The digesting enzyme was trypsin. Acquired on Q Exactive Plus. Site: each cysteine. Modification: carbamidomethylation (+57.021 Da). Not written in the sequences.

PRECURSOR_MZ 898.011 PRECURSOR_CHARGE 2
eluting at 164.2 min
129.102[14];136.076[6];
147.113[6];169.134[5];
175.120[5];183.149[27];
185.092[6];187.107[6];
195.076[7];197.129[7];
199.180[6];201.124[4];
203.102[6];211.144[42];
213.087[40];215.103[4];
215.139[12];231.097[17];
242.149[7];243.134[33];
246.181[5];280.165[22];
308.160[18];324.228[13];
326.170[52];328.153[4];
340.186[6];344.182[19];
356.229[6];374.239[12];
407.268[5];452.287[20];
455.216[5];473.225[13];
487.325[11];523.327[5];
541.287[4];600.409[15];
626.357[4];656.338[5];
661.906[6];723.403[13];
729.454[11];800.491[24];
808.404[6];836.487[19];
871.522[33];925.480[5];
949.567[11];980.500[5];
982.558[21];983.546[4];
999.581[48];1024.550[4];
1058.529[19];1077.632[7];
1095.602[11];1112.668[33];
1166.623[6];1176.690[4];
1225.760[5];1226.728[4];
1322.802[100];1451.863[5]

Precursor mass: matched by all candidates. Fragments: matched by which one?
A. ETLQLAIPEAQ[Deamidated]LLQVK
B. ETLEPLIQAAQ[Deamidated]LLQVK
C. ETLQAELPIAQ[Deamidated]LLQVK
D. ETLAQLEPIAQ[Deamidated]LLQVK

B = ETLEPLIQAAQ[Deamidated]LLQVK.

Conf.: firm, 99%
Fragment ions: y(1)-H2O (129.10) | y(1) (147.11) | internal-PL-CO (183.15) | internal-TL-H2O (197.13) | a(2) (203.10) | internal-PL (211.14) | b(2)-H2O (213.09) | internal-TL (215.14) | b(2) (231.10) | internal-IQ (242.15) | internal-LE (243.13) | y(2) (246.18) | internal-PLI (324.23) | b(3)-H2O (326.17) | internal-LEP (340.19) | b(3) (344.18) | y(3)-H2O (356.23) | y(3) (374.24) | internal-PLIQ (452.29) | b(4)-H2O (455.22) | b(4) (473.23) | y(4) (487.33) | internal-PLIQA (523.33) | y(5) (600.41) | y(12) 2+ (661.91) | y(6) (729.45) | y(7) (800.49) | y(8) (871.52) | y(9)-NH3 (982.56) | y(9) (999.58) | y(10) (1112.67) | y(11) (1225.76) | y(12) (1322.80) | y(13) (1451.86)